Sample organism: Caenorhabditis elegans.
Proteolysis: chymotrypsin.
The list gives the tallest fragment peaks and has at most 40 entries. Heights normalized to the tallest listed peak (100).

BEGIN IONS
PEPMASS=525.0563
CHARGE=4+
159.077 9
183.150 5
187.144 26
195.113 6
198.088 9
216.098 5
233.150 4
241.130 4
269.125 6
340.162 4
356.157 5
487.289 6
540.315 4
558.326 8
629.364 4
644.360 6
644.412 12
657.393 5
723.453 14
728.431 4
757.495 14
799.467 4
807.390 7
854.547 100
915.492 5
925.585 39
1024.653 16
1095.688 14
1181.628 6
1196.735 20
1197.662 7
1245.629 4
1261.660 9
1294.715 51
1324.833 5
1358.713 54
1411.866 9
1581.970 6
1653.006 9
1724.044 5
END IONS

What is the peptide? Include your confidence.
ASGGTAAAVSKTAVAPIERVKL 0.99

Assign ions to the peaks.
644.41,y5
757.50,y6 +I
854.55,y7 +P
925.59,y8 +A
1024.65,y9 +V
1095.69,y10 +A
1196.74,y11 +T
1324.83,y12 +K
1411.87,y13 +S
1581.97,y15 +AV
1653.01,y16 +A
1724.04,y17 +A
159.08,b2 +AS
216.10,b3 +G
198.09,b3-H2O
356.16,b5-H2O
723.45,int PIERVK

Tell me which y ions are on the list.
y5, y6, y7, y8, y9, y10, y11, y12, y13, y15, y16 and y17.

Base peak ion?
That peak, m/z 854.547, is y7: the last 7 residues (PIERVKL), charge 1+.

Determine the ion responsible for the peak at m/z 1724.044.
The peak at m/z 1724.044 is assigned to y17, which represents the last 17 residues (AAAVSKTAVAPIERVKL), charge 1+.